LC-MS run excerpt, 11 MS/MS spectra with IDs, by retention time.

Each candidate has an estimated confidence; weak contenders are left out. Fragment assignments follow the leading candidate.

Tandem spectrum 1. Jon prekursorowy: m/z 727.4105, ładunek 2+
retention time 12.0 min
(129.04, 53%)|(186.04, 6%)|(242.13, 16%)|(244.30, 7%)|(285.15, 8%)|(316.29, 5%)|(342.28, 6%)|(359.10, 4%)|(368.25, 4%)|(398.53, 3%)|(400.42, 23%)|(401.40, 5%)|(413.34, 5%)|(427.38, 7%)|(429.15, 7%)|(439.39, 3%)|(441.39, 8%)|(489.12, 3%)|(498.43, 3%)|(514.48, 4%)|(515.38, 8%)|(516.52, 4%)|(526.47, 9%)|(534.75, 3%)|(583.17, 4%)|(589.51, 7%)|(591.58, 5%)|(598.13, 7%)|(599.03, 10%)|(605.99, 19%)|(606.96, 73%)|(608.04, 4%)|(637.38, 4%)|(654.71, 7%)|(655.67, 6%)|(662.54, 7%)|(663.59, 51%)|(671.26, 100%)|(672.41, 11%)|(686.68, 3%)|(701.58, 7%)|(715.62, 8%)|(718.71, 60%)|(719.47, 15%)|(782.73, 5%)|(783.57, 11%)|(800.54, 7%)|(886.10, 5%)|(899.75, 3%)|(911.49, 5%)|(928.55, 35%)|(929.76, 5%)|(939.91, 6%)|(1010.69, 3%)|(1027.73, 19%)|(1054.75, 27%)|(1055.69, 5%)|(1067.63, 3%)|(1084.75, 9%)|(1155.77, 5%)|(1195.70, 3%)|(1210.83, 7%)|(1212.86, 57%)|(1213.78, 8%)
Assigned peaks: y2 at 244.30 | y3 at 400.42 | y4 at 515.38 | y7 at 800.54 | y8 at 928.55 | y9 at 1027.73 | y9 2+ at 514.48 | y10 at 1155.77 | y11 at 1212.86 | y11 2+ at 606.96 | b2 at 242.13 | b4 at 427.38 | b5 at 526.47 | b7 at 783.57 | b10 at 1054.75 | b11 at 1210.83 | b11 2+ at 605.99 | y1-H2O at 129.04 | y9-NH3 at 1010.69 | y11-NH3 at 1195.70 | b6-NH3 at 637.38 | y6 or y12 2+ at 671.26 | p-H2O 2+ at 718.71 | y3 13C at 401.40 | b10 13C at 1055.69 | y11 13C at 1213.78
Proposed peptides:
1. IKGQVQEGVDRPK	0.99
Source protein: Transcription termination/antitermination protein NusG (nusG, A0A1S1P0P0)
Stretches of unproven order: I1-K2, G8-V9, P12-K13

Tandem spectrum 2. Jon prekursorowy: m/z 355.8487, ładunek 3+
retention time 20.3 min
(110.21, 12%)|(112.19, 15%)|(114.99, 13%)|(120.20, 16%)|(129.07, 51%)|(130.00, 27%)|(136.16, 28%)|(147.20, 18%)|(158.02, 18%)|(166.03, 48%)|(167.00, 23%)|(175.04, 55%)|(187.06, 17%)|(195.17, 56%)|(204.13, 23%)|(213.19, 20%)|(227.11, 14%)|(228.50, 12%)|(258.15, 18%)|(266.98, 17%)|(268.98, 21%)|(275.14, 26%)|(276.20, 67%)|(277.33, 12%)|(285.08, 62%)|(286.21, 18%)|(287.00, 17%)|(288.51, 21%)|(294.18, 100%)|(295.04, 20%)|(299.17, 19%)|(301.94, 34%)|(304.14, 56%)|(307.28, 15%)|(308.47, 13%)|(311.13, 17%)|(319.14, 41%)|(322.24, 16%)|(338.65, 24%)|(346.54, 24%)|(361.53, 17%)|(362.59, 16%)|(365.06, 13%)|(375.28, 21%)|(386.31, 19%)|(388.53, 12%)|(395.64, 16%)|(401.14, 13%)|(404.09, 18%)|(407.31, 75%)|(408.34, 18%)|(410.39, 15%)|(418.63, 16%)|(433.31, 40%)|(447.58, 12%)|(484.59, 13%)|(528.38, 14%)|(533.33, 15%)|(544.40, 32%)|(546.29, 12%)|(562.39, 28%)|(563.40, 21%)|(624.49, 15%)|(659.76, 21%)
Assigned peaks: y1 at 175.04 | y2 at 304.14 | y3 at 433.31 | y4 at 562.39 | b2 at 195.17 | b3 at 294.18 | b4 at 407.31 | b4 2+ at 204.13 | b3-H2O at 276.20 | b4 13C at 408.34
Proposed peptides:
1. HGVLPEEER	0.99
Stretches of unproven order: H1-G2

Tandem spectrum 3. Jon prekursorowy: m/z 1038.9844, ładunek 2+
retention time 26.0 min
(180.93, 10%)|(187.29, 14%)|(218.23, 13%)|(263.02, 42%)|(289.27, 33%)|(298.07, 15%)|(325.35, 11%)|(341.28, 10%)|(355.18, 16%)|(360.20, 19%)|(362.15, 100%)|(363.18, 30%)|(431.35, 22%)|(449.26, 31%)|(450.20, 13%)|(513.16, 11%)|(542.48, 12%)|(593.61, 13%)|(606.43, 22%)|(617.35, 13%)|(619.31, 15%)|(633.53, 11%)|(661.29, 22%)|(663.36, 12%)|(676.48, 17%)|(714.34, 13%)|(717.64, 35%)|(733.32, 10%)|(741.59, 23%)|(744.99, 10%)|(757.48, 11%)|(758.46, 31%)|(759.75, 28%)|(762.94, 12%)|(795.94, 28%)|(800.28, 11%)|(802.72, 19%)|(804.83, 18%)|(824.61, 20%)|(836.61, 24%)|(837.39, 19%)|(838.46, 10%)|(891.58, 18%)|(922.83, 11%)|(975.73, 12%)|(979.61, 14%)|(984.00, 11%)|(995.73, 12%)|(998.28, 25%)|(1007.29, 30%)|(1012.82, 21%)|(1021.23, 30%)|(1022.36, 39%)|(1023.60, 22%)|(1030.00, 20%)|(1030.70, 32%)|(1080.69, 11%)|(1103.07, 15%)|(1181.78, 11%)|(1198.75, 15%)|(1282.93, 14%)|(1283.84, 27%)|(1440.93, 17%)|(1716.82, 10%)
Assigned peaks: y2 at 218.23 | y3 at 289.27 | y4 at 360.20 | y5 at 431.35 | y7 at 633.53 | y11 at 1023.60 | y12 at 1080.69 | y13 at 1181.78 | y16 at 1440.93 | b2 at 263.02 | b3 at 362.15 | b4 at 449.26 | b6-H2O at 619.31 | b10-H2O at 979.61 | p-H2O 2+ at 1030.00 | b3 13C at 363.18 | b4 13C at 450.20
Proposed peptides:
1. M(ox)DVSSTGTTTGTTSTTTAAAAK	0.99
Source protein: Basal-body rod modification protein FlgD (flgD, A0A1S1P4W2)
Stretches of unproven order: M1-D2, S5-T6, G7-T9, T12-T15, A21-K22

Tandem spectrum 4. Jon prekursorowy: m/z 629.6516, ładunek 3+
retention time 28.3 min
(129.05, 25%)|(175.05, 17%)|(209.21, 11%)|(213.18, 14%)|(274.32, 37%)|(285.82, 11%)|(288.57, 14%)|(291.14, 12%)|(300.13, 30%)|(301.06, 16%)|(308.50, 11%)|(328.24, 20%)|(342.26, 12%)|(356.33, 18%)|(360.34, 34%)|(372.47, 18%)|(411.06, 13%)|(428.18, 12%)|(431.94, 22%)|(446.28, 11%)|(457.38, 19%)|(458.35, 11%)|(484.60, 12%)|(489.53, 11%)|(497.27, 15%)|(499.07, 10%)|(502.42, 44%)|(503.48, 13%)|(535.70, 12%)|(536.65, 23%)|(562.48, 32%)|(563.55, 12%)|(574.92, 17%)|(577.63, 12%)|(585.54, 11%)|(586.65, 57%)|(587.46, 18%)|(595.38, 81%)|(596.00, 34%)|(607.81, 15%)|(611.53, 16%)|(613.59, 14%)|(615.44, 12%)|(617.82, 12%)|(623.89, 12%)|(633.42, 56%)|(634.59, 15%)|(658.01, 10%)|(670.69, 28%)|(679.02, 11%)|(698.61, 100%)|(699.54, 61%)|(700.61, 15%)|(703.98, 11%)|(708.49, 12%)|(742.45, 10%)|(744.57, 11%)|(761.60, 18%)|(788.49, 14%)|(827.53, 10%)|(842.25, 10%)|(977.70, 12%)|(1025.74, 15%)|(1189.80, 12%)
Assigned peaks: y3 at 360.34 | y5 at 562.48 | y6 at 633.42 | y7 at 761.60 | y8 2+ at 431.94 | y8 3+ at 288.57 | y9 at 977.70 | y9 2+ at 489.53 | y11 at 1189.80 | y11 2+ at 595.38 | b4 at 502.42 | b5 2+ at 300.13 | b6 at 698.61 | b9 at 1025.74 | y4-H2O at 457.38 | y6-H2O at 615.44 | p-H2O 3+ at 623.89 | b4 13C at 503.48 | y5 13C at 563.55 | y6 13C at 634.59
Proposed peptides:
1. LRMTPVPDDTQASDGRK	0.99
Stretches of unproven order: L1-T4, P7-D8, S13-D14, G15-K17

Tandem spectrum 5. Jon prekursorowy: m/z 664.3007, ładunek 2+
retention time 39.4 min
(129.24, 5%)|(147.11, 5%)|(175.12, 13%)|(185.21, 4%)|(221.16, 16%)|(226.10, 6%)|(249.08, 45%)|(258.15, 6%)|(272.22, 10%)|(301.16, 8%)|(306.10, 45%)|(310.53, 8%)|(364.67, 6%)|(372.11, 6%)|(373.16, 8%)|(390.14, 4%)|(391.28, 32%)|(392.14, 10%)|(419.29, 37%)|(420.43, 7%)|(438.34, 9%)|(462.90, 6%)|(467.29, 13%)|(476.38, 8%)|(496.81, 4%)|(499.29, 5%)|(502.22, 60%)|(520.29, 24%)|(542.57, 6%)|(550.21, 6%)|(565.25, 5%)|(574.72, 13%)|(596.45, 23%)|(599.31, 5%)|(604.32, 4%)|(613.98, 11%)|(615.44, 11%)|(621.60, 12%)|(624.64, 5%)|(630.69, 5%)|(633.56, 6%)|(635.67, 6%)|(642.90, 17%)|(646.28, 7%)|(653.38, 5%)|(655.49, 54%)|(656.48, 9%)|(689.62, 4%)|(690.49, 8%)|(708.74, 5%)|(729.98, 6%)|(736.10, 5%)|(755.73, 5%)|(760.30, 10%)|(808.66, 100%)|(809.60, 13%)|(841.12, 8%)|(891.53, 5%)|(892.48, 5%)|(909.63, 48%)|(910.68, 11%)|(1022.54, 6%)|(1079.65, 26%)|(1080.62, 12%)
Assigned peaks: y1 at 175.12 | y3 at 467.29 | y4 at 596.45 | y6 at 808.66 | y7 at 909.63 | y8 at 1022.54 | y9 at 1079.65 | b2 at 249.08 | b3 at 306.10 | b4 at 419.29 | b5 at 520.29 | y7-H2O at 891.53 | y7-NH3 at 892.48 | b5-H2O at 502.22 | b6-H2O at 599.31 | a2 at 221.16 | a4 at 391.28 | p-H2O 2+ at 655.49 | b4 13C at 420.43 | y6 13C at 809.60 | y7 13C at 910.68 | y9 13C at 1080.62
Proposed peptides:
1. (pyro)-QHGLTPDEYER	0.99
Source protein: Phosphoribosylformylglycinamidine synthase subunit PurL (purL, A0AAX3WEU2)
Stretches of unproven order: Q1-H2, P6-D7, Y9-E10

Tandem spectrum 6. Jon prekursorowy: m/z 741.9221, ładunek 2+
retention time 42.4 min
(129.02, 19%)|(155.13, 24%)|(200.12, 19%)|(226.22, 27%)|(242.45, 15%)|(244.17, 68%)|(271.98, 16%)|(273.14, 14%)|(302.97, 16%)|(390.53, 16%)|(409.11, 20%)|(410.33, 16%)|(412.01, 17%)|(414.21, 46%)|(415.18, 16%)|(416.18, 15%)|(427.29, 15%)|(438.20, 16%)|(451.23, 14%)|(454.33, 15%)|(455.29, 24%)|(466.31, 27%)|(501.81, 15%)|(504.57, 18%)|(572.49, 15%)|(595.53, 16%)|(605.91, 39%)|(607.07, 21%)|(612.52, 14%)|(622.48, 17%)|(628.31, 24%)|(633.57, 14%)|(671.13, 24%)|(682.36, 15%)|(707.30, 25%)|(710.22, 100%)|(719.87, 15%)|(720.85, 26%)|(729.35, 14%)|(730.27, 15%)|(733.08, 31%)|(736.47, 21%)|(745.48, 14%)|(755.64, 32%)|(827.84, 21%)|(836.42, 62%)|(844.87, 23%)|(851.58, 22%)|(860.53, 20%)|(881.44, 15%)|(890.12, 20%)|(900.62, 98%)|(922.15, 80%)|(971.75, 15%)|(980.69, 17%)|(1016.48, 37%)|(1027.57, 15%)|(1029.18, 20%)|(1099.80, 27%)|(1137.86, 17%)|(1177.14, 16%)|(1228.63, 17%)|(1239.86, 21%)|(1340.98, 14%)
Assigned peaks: y2 at 244.17 | y4 at 504.57 | y8 at 900.62 | y10 at 1099.80 | y12 at 1340.98 | y12 2+ at 671.13 | b5 at 455.29 | b12 at 1239.86 | y2-H2O at 226.22 | a5 at 427.29 | p-H2O 2+ at 733.08
Proposed peptides:
1. AAIQAKPDAILM(ox)PK	0.90
Source protein: CoA ester lyase (BK022_19255, A0A1S1P2F1)
Stretches of unproven order: I3-Q4, P7-I10, L11-M12, P13-K14

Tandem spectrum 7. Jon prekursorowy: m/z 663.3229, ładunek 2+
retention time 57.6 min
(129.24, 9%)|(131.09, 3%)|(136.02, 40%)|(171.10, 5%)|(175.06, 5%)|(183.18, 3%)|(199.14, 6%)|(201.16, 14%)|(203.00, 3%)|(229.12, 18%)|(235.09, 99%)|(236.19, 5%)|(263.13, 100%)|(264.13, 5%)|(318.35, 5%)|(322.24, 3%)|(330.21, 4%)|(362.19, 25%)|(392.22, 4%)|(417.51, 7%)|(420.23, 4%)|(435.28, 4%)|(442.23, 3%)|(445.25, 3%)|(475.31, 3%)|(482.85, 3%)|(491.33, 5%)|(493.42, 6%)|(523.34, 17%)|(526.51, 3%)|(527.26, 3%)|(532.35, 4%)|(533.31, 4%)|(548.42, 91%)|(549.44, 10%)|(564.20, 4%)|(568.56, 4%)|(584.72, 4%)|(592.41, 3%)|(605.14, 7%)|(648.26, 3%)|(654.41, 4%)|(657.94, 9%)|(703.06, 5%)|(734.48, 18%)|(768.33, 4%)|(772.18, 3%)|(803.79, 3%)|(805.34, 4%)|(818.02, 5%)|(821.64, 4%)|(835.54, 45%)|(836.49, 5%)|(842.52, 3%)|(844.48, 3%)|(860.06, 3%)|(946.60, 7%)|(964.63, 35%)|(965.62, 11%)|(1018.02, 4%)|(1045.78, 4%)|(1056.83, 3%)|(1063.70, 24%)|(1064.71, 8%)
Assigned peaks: y4 at 548.42 | y6 at 734.48 | y7 at 835.54 | y8 at 964.63 | y9 at 1063.70 | b2 at 263.13 | b3 at 362.19 | b4 at 491.33 | b5 at 592.41 | y8-H2O at 946.60 | y9-H2O 2+ at 523.34 | a2 at 235.09 | imm. Y at 136.02 | y4 13C at 549.44 | y7 13C at 836.49 | y8 13C at 965.62 | y9 13C at 1064.71
Proposed peptides:
1. VYVETADPFER	0.99
Source protein: Succinate--CoA ligase [ADP-forming] subunit beta (mtkA, A0A1S1P402)
Stretches of unproven order: V1-Y2, A6-D7, P8-R11

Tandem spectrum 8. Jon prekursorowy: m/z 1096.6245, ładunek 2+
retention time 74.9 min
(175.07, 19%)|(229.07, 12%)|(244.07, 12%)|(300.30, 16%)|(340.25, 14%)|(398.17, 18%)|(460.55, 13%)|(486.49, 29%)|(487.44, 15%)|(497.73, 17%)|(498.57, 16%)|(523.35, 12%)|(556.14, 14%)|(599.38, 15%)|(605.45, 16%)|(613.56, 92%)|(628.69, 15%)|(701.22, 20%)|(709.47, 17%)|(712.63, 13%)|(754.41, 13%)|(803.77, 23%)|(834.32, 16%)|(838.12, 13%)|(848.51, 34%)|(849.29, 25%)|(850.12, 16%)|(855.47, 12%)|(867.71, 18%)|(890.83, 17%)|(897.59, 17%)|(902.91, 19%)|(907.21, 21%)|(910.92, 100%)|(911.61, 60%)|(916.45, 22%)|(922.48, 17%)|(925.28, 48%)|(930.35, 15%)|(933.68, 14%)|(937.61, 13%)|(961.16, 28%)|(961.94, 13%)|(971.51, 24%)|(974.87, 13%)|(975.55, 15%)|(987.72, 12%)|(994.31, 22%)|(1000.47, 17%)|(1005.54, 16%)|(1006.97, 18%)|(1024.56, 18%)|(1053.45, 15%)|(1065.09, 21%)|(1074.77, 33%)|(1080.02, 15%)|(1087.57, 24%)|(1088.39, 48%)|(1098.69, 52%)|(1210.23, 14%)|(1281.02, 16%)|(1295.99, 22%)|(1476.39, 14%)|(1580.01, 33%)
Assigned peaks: y1 at 175.07 | y5 at 613.56 | y13 at 1295.99 | y18 2+ at 925.28 | b8 at 897.59 | b16 at 1580.01 | p-H2O 2+ at 1087.57
Proposed peptides:
1. TLELANVRPAAGSSPDLLIVR	0.90
Source protein: Ribosome maturation factor RimM (rimM, A9W0G2)
Stretches of unproven order: T1-E3, L4-R8, P9-D16, L17-V20

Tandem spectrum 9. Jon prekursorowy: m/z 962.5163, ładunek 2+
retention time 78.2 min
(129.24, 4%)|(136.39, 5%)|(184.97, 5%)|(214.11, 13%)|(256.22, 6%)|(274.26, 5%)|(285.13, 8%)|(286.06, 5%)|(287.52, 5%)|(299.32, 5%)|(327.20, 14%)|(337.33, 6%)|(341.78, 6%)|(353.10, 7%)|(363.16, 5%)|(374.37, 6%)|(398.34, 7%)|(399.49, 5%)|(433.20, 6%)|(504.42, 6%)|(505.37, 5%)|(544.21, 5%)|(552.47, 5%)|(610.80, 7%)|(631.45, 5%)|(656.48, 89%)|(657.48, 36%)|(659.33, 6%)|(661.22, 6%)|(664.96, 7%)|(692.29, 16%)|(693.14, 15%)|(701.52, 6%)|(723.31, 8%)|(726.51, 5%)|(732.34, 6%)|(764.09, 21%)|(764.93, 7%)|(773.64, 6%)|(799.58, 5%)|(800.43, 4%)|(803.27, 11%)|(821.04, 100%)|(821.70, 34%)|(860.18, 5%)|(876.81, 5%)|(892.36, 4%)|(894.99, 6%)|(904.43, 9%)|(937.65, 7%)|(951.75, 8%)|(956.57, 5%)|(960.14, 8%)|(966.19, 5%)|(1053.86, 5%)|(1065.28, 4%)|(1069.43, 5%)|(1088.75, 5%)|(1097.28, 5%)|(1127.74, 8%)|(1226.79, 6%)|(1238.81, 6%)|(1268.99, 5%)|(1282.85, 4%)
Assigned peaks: y3 at 363.16 | y6 at 656.48 | y12 at 1282.85 | y14 2+ at 764.09 | y15 2+ at 799.58 | b3 at 214.11 | b4 at 327.20 | b5 at 398.34 | a4 at 299.32 | y6 13C at 657.48
Proposed peptides:
1. AAALAPM(ox)EGLDLVPPVTSR	0.90
Source protein: Carbamoyl phosphate synthase small chain (carA, A0AAX3WGI1)
Stretches of unproven order: P6-M7, E8-V13, P14-V16, T17-R19

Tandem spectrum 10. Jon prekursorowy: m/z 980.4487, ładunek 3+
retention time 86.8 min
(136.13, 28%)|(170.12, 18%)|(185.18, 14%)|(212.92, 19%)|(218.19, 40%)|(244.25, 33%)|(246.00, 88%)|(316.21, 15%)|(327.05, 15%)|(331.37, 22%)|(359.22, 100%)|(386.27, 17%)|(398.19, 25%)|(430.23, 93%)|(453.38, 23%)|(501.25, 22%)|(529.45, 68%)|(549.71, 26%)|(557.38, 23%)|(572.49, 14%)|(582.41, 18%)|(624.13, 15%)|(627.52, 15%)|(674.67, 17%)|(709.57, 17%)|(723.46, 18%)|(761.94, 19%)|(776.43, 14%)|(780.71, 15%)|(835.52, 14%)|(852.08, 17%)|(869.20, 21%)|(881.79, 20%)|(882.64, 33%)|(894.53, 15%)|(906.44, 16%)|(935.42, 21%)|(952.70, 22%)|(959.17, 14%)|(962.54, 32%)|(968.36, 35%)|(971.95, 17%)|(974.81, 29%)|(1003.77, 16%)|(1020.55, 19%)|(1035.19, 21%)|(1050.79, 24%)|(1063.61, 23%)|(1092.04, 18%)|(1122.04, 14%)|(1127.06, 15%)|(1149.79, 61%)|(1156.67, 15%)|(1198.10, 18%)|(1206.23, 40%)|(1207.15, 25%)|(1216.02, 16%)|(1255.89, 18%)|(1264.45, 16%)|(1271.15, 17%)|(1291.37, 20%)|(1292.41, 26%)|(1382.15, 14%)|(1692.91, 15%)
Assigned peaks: y16 at 1692.91 | y17 2+ at 882.64 | y20 2+ at 1035.19 | y21 2+ at 1063.61 | y23 2+ at 1149.79 | y24 2+ at 1206.23 | y25 2+ at 1255.89 | y26 2+ at 1291.37 | b2 at 246.00 | b3 at 359.22 | b4 at 430.23 | b5 at 529.45 | b17 2+ at 835.52 | b19 2+ at 935.42 | b26 2+ at 1271.15 | y2-H2O at 244.25 | a2 at 218.19 | a5 at 501.25 | b15-H2O 2+ or y21 3+ at 709.57 | p-H2O 3+ at 974.81 | imm. Y at 136.13
Proposed peptides:
1. NMIAVIGDGSMSAGMAYEAMNNAGALHSR	0.90
Source protein: 1-deoxy-D-xylulose-5-phosphate synthase (dxs, A0A2N9ATQ0)
Stretches of unproven order: N1-M2, G7-D8, S10-S12, G14-Y17, E18-A19, M20-L26, H27-R29

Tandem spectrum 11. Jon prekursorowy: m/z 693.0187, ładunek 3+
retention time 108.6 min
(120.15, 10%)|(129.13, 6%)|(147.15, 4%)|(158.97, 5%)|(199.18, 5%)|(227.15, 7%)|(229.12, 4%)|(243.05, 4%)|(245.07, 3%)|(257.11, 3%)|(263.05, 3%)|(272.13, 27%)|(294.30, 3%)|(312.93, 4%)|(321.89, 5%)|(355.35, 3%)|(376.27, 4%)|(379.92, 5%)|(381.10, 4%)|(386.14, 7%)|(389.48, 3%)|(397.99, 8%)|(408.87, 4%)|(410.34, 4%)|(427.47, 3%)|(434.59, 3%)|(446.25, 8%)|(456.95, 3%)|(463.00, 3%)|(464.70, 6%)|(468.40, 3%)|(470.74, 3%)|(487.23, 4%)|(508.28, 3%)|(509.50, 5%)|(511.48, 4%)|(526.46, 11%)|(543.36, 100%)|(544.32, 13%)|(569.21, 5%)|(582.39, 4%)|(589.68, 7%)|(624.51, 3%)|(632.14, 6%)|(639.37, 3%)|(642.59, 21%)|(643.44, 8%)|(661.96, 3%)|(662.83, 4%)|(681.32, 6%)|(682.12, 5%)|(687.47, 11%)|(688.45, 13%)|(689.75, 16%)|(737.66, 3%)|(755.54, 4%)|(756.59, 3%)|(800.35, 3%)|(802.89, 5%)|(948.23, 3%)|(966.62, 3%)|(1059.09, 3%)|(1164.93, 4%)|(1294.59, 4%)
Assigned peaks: y1 at 147.15 | y4 at 446.25 | y5 at 543.36 | y5 2+ at 272.13 | y6 at 642.59 | y7 at 755.54 | y11 2+ at 639.37 | y12 2+ at 689.75 | b7 at 800.35 | b11 2+ at 661.96 | y5-NH3 at 526.46 | p-H2O 3+ at 687.47 | imm. F at 120.15 | y5 13C at 544.32 | y6 13C at 643.44
Proposed peptides:
1. GTPEWQTFFDLLVPGNQK	0.99
Stretches of unproven order: G1-Q6, F8-L11, G15-Q17

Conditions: Sample origin: Methylorubrum extorquens PA1. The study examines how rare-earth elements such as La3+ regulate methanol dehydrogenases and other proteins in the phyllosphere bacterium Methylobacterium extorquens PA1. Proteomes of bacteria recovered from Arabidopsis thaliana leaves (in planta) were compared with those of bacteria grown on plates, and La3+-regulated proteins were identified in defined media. The enzyme used for digestion was trypsin. Acquisition details: instrument Orbitrap Fusion, fragmentation HCD. Fragment tolerance: 0.5 m/z.